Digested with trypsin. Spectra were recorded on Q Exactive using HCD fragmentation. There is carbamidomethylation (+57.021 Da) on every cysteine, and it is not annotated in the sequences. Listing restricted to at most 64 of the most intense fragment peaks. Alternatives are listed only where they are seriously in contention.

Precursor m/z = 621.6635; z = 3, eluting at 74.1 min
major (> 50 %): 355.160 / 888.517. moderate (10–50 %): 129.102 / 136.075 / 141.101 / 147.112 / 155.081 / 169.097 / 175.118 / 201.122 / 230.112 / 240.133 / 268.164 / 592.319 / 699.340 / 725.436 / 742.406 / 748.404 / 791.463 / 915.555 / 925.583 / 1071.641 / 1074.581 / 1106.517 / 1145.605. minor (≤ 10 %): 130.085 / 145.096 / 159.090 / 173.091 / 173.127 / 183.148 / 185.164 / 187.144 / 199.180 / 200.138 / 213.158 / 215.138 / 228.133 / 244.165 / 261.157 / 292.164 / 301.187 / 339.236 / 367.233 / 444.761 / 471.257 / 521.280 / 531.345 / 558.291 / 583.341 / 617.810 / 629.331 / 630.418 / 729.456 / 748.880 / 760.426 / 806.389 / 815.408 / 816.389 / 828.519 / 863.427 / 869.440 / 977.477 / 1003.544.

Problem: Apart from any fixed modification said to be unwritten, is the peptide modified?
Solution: No, none.

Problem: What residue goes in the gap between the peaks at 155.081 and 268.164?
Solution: The spacing comes out at 113.083. That corresponds to leucine or isoleucine (L/I), residue mass 113.084.

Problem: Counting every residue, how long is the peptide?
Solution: 17 amino acid residues.

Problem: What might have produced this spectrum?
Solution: GPLVVYKENDGVAQAFR
Confidence in the match: almost certain

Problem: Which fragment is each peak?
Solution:
mz,ion
136.08,imm. Y
155.08,b_2
175.12,y_1
228.13,internal-GVA
268.16,b_3
339.24,a_4
367.23,b_4
521.28,y_4
558.29,b_10 2+
592.32,y_5
617.81,y_11 2+
699.34,y_12 2+
748.40,y_7
748.88,y_13 2+
863.43,y_8
977.48,y_9
1106.52,y_10